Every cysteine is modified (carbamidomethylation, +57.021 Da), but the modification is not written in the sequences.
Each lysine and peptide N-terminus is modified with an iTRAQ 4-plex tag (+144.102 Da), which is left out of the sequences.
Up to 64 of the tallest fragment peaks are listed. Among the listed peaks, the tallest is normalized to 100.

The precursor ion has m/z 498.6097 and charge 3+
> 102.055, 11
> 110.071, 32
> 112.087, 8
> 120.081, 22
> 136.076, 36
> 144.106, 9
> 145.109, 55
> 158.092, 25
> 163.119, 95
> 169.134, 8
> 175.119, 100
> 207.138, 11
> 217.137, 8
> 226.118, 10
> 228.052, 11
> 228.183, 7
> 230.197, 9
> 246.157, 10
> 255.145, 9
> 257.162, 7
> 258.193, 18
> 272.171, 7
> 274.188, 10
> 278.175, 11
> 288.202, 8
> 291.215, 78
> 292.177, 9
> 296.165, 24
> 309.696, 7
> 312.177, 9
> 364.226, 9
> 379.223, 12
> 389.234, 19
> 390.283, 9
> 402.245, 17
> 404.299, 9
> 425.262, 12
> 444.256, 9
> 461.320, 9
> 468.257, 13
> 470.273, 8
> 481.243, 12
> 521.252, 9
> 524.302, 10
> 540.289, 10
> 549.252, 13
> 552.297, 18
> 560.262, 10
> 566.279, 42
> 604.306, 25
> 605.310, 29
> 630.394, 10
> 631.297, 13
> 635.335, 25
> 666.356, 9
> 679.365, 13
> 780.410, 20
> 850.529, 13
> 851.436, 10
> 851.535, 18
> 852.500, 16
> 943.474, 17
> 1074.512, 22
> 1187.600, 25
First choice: FIQSPEDLEK (confidence 0.85) / other (confidence 0.15)
PTMs: only the fixed ones
Monoisotopic mass: 1492.8017 Da
Precursor error: +3.7 ppm
Intensity explained: 20%
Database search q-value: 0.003
Neutral mass: 1492.807 Da
Order not fixed by the main ion series: I2-Q3, S4-E9
Matched peaks: y(1) 291.215, y(7)++ 481.243, b(1) 292.177, y(1)-NH3 274.188, y(2)-H2O 402.245, b(7)-H2O 943.474, Imm-E 102.055, Imm-F 120.081, cleaved tag 145.109

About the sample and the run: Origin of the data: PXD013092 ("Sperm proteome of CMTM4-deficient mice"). Sample species: Mus musculus. Protein cleavage by trypsin. Acquisition was done on Q Exactive.